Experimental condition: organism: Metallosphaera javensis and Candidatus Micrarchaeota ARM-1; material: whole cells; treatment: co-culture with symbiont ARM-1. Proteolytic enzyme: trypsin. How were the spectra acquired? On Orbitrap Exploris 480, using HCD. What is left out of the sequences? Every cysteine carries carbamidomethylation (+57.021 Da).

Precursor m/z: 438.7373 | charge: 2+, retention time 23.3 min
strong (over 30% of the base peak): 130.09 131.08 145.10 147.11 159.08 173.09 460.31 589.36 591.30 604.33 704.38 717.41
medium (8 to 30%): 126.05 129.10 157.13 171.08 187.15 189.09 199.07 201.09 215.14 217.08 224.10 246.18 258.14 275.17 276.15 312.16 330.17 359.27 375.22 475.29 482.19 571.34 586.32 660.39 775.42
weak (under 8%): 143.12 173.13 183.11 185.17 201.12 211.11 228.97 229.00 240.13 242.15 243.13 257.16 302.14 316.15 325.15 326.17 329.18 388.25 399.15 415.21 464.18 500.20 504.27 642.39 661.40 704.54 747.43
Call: TALSEVEK
Match probability: 0.99
Formula: C37H65N9O15; Matched intensity: 43%; Bond coverage: 7 of 7; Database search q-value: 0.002
Marked peaks:
145.10  a2
704.38  y6
173.09  b2
147.11  y1
591.30  y5
130.09  y1-NH3
129.10  y1-H2O
258.14  y2-H2O
775.42  y7
375.22  y3
276.15  y2
330.17  LSE internal
312.16  LSE-H2O internal
504.27  y4
316.15  SEV internal